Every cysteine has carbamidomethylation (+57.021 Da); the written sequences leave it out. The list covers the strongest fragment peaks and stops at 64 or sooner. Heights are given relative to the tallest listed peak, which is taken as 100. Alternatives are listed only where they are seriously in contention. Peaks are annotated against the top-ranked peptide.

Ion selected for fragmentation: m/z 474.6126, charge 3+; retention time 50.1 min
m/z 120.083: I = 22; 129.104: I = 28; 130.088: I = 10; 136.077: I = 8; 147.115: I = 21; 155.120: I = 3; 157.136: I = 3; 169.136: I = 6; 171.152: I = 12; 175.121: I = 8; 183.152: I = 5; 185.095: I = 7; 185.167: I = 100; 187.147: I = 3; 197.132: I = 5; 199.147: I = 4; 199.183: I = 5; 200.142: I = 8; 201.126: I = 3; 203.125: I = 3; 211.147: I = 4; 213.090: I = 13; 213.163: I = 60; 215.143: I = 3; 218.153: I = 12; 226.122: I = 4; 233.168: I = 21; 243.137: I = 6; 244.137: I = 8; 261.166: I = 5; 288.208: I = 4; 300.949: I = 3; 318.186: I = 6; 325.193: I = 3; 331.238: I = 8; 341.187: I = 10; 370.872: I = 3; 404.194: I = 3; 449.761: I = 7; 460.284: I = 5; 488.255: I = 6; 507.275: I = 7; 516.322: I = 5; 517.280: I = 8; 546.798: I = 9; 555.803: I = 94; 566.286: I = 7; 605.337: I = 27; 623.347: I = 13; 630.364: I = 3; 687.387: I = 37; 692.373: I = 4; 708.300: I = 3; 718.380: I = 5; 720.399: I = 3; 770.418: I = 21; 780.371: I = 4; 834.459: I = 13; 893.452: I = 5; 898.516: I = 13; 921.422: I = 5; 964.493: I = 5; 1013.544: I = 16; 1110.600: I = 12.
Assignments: y1 +K (147.115), y2 +A (218.153), y3 +L (331.238), y4 +E (460.284), y5 +Y (623.347), y6 +F (770.418), y7 +K (898.516), y7^2 (449.761), y8 +D (1013.544), y8^2 (507.275), y9 +P (1110.600), y9^2 (555.803), y9^3 (370.872), y10^2 +V (605.337), b2 +LV (213.163), y1-H2O (129.104), y1-NH3 (130.088), y2-H2O (200.142), y2-NH3 (201.126), y9-H2O^2 (546.798), a2 (185.167), int. VP-CO (169.136), int. VV-CO (171.152), int. PD-CO (185.095), int. VP (197.132), int. VV (199.147), int. PD (213.090), int. EL-CO (215.143), int. EL (243.137), int. PDK (341.187), int. PDKF (488.255), int. PDKFYE (780.371), immonium F (120.083), immonium Y (136.077)
Candidates:
1. LVVPDKFYELAK (0.99)
PTMs: none
Molecular formula: C69H108N14O18
Theoretical neutral mass: 1420.7966 Da
Precursor mass error: +13.6 ppm
Backbone bonds with an ion: 10 of 11
Observed mass: 1420.816 Da
Peptide ends: one end was not made by the enzyme

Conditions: Conditions of this sample: material: bacterial cells; medium: meat simulation medium; time: exponential growth phase. Cleaved with trypsin. Measured on Q Exactive HF-X (HCD).